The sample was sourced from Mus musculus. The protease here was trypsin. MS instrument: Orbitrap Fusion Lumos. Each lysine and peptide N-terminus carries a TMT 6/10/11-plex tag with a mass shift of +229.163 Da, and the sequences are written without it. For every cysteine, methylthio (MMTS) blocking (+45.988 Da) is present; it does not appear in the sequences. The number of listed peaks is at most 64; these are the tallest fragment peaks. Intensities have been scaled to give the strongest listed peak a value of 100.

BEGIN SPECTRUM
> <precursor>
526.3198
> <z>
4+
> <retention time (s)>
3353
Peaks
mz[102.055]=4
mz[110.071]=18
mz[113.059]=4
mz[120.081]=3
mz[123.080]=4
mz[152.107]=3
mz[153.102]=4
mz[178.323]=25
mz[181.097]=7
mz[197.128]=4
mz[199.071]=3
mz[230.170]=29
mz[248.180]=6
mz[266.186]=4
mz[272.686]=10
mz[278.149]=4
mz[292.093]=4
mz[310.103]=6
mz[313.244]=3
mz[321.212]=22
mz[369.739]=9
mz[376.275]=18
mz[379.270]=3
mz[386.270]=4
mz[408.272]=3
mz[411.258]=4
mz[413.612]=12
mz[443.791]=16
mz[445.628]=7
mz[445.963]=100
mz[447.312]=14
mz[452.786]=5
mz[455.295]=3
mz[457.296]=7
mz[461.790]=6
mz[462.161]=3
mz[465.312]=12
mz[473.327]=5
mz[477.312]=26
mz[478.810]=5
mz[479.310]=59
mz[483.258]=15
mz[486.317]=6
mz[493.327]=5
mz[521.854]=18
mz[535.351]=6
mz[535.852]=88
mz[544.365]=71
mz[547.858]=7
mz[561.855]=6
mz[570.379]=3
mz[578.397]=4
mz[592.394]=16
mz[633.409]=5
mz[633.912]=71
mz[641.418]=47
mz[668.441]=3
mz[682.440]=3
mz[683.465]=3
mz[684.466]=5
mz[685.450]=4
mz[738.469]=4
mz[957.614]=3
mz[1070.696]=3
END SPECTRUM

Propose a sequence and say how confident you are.
GKLEAIIT(ph)PPPAK [0.99]

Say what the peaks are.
[(376.275, "y1"), (447.312, "y2"), (544.365, "y3"), (272.686, "y3 2+"), (641.418, "y4"), (321.212, "y4 2+"), (738.469, "y5"), (369.739, "y5 2+"), (379.270, "b3 2+"), (443.791, "b4 2+"), (957.614, "b5"), (479.310, "b5 2+"), (1070.696, "b6"), (535.852, "b6 2+"), (592.394, "b7 2+"), (411.258, "y6-H3PO4 2+"), (633.912, "b8-H3PO4 2+"), (682.440, "b9-H3PO4 2+"), (102.055, "E immonium"), (230.170, "tag ion")]

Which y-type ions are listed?
y1, y2, y3, y4 and y5.

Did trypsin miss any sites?
Number missed: 1, directly after K2.

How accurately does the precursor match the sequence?
The error is -0.9 ppm relative to the theoretical m/z of 526.3203.